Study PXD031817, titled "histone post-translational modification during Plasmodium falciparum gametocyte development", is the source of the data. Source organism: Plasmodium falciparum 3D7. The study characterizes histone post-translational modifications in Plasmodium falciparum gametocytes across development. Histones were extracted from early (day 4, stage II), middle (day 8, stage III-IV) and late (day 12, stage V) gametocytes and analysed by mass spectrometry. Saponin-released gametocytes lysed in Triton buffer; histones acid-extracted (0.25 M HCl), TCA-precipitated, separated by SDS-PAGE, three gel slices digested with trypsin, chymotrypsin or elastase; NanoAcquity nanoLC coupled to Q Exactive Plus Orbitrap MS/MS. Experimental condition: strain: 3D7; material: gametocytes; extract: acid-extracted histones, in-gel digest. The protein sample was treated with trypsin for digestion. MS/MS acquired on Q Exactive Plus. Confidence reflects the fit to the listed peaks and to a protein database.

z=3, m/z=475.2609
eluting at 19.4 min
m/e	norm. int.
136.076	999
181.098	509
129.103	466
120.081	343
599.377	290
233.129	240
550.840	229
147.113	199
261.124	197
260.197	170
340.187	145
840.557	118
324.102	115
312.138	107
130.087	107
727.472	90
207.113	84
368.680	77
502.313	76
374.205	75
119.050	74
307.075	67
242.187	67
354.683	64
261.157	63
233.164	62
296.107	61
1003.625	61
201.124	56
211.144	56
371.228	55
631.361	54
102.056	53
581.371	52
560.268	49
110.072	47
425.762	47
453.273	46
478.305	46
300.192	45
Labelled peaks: 147.11 y1 +K, 260.20 y2 +I, 599.38 y5 +PLE, 300.19 y5^2+, 727.47 y6 +K, 840.56 y7 +L, 1003.63 y8 +Y, 502.31 y8^2+, 550.84 y9^2+ +P, 324.10 b2 +YC[+57.0215], 129.10 y1-H2O, 130.09 y1-NH3, 242.19 y2-H2O, 371.23 y3-H2O, 581.37 y5-H2O, 296.11 a2, 211.14 int. PL, 233.13 int. PY-CO, 261.12 int. PY, 340.19 int. PLE, 453.27 int. PLEI, 102.06 imm. E, 136.08 imm. Y
Ranked matches:
1. YC[+57.0215]PYLKPLEIK, 0.99
Mods: carbamidomethylation on C2
Monoisotopic mass: 1422.7581 Da
Precursor error: +1.9 ppm
Matched intensity: 68%
Bonds covered: 7 of 10
Protein match: Uncharacterized protein (PF3D7_1326000, A0A5K1K9E9)
Neutral mass: 1422.761 Da
Residues the ladder does not order: Y1-C2, P7-E9